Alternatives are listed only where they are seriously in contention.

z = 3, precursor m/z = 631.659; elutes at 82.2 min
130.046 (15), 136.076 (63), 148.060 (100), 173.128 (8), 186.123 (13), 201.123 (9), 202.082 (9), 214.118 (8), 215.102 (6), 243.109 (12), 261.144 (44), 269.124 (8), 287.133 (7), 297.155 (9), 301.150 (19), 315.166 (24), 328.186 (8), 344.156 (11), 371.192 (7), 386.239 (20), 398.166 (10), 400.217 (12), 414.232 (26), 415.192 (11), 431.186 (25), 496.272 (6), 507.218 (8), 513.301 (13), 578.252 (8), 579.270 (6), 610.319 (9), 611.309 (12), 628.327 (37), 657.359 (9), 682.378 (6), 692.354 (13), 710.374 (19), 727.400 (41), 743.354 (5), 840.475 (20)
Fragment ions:
y1: 148.060
y2: 261.144
b2: 201.123
b3: 315.166
b4: 414.232
b5: 513.301
b6: 628.327
b7: 727.400
b8: 840.475
y3-18: 371.192
b3-18: 297.155
b5-17: 496.272
b6-18: 610.319
b6-17: 611.309
b7-17: 710.374
a2: 173.128
a4: 386.239
NV-28 internal: 186.123
SN internal: 202.082
NV internal: 214.118
VD internal: 215.102
NQ internal: 243.109
QAS-18 internal: 269.124
QAS internal: 287.133
SNV internal: 301.150
DVL internal: 328.186
TNQ internal: 344.156
SNVV internal: 400.217
TNQA internal: 415.192
YTNQ internal: 507.218
immonium Y: 136.076
Leading candidate: LSNVVDVLYTNQASQLE - confident
Formula: C82H133N21O30
Intensity explained: 86%
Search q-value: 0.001
Protein: PCI domain-containing protein (SMACR_02340, A0A8S8ZYV4)
Position in protein: 408-424
Protein's organism: Sordaria macrospora
Neutral mass: 1891.955 Da
Residues the ladder does not order: L1-S2, Y9-Q15

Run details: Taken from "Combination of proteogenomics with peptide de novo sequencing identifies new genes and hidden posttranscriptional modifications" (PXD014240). Sample: Sordaria macrospora. The sample: strain: R19027 (wild type); genotype: wild type; genome: PRJNA391581; material: mycelium; time: 7 days; medium: BMM liquid medium; method: trypsin digestion, pH 8. Enzymatic digestion was performed using trypsin.